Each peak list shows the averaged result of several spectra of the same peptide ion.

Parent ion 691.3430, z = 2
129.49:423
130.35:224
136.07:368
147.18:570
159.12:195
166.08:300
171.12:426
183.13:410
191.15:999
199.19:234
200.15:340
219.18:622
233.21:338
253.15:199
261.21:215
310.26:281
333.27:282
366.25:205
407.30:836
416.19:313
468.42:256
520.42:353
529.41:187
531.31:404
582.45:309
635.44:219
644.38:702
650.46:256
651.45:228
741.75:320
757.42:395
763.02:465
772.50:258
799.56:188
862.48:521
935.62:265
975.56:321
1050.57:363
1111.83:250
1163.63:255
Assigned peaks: 147.18 y1 +K; 310.26 y2 +Y; 407.30 y3 +P; 520.42 y4 +I; 635.44 y5 +D; 772.50 y6 +H; 935.62 y7 +Y; 468.42 y7++; 1050.57 y8 +D; 1163.63 y9 +L; 582.45 y9++; 219.18 b2 +AF; 862.48 b7; 975.56 b8 +I; 191.15 a2; 136.07 imm Y
Matches:
#1 AFLDYHDIPYK: 0.99
Modifications: none
Theoretical neutral mass: 1380.6714 Da
Intensity explained: 48%
Order taken from the database: A1-F2

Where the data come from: The sample was taken from Zea mays. Fragmentation type: HCD. MS2 resolution: low (0.5 m/z tolerance).